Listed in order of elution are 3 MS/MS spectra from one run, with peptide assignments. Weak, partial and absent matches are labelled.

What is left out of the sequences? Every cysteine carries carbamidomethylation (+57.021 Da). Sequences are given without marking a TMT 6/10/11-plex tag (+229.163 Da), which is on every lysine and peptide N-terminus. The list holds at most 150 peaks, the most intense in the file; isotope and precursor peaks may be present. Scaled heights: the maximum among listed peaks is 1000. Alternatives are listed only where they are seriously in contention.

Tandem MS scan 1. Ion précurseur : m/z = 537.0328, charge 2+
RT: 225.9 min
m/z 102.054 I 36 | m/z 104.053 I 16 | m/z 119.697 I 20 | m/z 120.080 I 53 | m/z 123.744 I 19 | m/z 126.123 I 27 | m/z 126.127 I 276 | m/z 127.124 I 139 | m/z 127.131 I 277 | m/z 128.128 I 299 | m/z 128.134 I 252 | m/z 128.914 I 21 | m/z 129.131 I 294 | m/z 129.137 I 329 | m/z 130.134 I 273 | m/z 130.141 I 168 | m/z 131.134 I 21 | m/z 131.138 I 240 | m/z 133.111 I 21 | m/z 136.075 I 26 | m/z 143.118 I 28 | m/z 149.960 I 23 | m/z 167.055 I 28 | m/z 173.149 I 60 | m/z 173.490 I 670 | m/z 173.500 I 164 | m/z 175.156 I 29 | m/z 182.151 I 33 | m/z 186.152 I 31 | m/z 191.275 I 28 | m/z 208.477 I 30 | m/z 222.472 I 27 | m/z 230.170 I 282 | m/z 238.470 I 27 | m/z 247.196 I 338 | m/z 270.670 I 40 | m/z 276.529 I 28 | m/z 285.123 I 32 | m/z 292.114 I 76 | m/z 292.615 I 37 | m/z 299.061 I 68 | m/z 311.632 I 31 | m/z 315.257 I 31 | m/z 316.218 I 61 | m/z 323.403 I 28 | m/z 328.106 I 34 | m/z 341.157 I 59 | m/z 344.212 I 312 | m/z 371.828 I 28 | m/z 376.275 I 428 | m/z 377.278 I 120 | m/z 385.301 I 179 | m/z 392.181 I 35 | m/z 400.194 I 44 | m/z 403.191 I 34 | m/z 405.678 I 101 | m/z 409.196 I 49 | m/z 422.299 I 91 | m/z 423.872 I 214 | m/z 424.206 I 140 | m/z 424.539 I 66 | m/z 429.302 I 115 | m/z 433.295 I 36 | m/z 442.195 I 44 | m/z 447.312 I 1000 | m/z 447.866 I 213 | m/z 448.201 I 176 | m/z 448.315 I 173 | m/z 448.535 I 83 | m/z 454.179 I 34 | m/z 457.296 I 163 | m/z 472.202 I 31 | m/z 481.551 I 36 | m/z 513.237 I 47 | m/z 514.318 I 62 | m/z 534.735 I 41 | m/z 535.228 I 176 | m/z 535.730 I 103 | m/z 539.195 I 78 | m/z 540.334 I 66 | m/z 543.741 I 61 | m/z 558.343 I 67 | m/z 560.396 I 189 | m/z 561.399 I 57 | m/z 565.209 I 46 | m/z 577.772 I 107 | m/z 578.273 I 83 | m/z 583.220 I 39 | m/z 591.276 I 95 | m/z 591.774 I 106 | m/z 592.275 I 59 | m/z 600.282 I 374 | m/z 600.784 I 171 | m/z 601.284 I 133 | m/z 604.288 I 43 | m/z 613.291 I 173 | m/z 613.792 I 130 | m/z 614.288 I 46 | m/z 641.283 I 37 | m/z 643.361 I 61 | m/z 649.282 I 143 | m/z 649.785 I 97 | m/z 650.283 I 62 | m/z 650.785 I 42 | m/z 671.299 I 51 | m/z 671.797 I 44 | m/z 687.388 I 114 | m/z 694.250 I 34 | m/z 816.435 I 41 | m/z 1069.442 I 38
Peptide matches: no reliable match

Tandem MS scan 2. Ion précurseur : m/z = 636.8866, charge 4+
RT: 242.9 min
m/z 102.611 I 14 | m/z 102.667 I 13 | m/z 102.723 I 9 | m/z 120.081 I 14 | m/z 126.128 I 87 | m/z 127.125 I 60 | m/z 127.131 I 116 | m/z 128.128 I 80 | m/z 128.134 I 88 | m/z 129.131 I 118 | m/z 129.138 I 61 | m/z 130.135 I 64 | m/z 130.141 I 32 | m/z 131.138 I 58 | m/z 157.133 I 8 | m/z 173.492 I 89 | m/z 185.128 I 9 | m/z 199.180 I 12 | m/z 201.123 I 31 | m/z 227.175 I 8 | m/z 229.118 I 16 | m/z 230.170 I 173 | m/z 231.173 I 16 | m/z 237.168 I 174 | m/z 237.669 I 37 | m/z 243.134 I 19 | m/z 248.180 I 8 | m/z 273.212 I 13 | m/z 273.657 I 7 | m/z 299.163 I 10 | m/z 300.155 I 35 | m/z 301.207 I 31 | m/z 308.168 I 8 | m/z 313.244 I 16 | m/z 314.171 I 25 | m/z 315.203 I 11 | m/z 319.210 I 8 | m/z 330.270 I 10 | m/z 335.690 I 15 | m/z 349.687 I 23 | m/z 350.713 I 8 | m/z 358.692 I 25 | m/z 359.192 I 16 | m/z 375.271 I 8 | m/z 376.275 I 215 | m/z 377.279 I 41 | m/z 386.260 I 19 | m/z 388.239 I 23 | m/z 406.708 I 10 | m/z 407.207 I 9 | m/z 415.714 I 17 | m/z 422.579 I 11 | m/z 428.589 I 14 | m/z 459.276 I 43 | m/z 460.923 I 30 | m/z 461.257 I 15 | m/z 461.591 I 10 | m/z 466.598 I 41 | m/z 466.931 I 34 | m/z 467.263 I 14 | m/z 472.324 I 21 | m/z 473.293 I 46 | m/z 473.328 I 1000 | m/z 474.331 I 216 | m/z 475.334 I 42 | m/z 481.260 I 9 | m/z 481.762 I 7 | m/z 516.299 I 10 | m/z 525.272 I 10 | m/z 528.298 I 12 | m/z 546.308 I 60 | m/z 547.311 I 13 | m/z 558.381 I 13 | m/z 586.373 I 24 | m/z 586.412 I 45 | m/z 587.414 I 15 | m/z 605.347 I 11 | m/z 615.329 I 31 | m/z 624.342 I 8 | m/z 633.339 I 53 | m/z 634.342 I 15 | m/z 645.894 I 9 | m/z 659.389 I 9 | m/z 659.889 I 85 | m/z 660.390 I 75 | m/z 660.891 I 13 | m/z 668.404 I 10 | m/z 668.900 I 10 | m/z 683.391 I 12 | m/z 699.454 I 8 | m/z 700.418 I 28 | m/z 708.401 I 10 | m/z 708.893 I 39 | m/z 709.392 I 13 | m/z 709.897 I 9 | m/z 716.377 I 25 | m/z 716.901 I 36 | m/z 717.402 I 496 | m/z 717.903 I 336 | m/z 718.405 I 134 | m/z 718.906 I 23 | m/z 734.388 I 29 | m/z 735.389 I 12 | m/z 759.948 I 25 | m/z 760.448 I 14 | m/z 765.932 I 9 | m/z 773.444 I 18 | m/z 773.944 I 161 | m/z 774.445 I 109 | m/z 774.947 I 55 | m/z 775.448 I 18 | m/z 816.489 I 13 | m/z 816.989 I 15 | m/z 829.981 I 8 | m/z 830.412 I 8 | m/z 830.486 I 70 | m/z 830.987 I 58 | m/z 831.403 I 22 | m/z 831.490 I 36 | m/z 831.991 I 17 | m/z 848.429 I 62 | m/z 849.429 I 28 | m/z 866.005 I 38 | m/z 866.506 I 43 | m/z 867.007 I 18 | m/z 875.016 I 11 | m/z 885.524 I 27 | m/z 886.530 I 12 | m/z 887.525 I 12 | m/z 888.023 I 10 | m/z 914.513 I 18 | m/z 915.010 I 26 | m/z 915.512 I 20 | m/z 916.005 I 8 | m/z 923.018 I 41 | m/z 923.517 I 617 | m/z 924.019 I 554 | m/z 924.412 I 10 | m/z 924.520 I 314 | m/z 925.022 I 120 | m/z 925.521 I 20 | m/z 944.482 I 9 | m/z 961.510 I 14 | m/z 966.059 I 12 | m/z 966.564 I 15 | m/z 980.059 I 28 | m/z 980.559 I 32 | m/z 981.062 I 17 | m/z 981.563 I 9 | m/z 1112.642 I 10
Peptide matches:
* SKPWQKAWCVIPK: about even
Ions assigned: 473.328 y2, 474.331 y2 M+1, 376.275 y1, 237.168 y2^2, 230.170 intact tag, 129.131 tag reporter, 127.131 tag reporter, 128.134 tag reporter, 126.128 tag reporter, 128.128 tag reporter, 130.135 tag reporter, 129.138 tag reporter, 127.125 tag reporter, 131.138 tag reporter, 586.412 y3, 475.334 y2 M+2, 377.279 y1 M+1, 237.669 y2^2 M+1, 130.141 tag reporter, 980.559 b10^2 M+1, 980.059 b10^2, 386.260 b3^2, 981.062 b10^2 M+2, 231.173 intact tag M+1, 587.414 y3 M+1, 516.299 y6^2, 981.563 b10^2 M+3

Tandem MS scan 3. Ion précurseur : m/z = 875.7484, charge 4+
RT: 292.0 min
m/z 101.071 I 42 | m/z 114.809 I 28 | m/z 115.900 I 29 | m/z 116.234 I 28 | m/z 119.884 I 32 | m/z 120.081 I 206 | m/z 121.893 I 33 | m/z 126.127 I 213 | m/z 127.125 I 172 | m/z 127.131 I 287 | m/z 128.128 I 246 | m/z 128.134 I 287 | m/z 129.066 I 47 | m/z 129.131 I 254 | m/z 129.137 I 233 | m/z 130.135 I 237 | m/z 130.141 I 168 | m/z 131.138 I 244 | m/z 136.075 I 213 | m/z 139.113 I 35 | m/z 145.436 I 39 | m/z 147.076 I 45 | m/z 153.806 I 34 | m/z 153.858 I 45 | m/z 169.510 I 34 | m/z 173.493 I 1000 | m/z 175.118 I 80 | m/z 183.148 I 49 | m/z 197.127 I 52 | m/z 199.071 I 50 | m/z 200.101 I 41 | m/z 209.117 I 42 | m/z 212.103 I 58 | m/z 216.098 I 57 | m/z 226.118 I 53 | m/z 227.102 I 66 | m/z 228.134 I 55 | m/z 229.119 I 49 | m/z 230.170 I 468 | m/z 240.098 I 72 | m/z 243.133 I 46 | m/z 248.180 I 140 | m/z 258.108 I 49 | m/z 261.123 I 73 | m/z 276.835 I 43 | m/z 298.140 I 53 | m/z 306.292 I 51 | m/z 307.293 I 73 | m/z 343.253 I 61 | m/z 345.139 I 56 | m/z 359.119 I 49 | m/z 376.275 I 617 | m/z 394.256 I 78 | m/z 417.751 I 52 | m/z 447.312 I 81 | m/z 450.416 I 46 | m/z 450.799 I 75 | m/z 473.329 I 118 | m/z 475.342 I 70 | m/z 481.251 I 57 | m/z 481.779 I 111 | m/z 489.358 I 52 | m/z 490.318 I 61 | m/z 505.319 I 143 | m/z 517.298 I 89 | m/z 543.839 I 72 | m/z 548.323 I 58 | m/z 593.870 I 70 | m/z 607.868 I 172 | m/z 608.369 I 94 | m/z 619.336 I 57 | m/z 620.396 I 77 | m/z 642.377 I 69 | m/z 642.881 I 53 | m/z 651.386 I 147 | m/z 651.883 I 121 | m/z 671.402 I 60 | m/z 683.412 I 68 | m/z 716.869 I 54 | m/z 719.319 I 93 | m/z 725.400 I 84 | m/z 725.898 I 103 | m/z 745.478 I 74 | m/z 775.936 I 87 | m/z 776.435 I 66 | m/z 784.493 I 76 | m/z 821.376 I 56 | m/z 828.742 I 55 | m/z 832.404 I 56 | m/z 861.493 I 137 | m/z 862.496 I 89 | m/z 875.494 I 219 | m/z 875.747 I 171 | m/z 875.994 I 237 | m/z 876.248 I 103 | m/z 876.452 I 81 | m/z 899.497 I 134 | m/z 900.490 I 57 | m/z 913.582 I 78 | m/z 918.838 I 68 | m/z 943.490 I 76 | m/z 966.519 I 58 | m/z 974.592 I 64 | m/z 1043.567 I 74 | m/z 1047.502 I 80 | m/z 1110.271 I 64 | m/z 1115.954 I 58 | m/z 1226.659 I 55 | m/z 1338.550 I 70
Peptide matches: unidentified

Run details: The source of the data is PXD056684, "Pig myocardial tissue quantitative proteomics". The biological material was derived from Sus scrofa domesticus. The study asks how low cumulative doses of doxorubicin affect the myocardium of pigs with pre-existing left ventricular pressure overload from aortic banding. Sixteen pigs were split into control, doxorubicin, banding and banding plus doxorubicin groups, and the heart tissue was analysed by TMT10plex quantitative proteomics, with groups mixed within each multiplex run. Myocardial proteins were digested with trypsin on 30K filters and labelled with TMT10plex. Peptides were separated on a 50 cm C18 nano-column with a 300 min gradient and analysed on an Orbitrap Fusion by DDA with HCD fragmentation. Sample conditions: strain: Large White; material: myocardial tissue. Digestion of the proteins employed trypsin. Fragment spectra were generated by HCD and measured on Orbitrap Fusion.